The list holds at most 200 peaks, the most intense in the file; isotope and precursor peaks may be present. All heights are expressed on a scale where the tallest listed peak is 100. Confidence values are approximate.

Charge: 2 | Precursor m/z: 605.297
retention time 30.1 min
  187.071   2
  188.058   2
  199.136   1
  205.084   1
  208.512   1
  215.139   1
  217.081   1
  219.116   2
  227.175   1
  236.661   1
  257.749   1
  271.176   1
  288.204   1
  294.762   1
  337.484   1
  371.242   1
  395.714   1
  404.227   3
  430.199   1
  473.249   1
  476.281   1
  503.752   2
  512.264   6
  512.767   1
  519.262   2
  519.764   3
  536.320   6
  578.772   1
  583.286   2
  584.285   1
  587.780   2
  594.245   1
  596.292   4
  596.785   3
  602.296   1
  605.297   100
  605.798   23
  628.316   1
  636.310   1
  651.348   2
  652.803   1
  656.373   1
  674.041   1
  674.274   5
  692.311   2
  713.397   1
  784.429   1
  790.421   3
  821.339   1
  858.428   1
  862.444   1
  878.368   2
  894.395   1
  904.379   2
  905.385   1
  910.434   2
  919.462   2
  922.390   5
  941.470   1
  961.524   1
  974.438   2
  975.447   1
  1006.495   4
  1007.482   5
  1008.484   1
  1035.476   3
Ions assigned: 187.07 = b2, 215.14 = TI internal, 217.08 = ES internal, 271.18 = y2-17, 288.20 = y2, 371.24 = y3-18, 395.71 = y6-17(2+), 404.23 = y6(2+), 503.75 = y8-17(2+), 512.26 = y8(2+), 512.77 = y8(2+)+i, 536.32 = y4, 596.29 = precursor-18(2+), 596.79 = precursor-17(2+), 605.30 = precursor(2+), 605.80 = precursor(2+)+i, 651.35 = y5, 674.27 = b6, 790.42 = y6-17, 821.34 = b7, 894.40 = a8, 904.38 = b8-18, 905.39 = b8-18+i, 919.46 = y7-17, 922.39 = b8, 1006.50 = y8-17, 1007.48 = a9, 1008.48 = a9+i, 1035.48 = b9
Candidate peptides:
#1 GESERDFTIR, high
Monoisotopic mass: 1208.5786 Da; Explained intensity: 81%; Backbone bonds with an ion: 7 of 9; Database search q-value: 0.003; Source protein: Helicase HerA central domain-containing protein (CT1094, Q8KDF6); Taxon: Chlorobaculum tepidum; Measured neutral mass: 1208.579 Da

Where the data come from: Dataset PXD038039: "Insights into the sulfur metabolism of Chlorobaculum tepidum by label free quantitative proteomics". Species: Chlorobaculum tepidum TLS. Digestion: trypsin. Tandem mass spectra were obtained by HCD.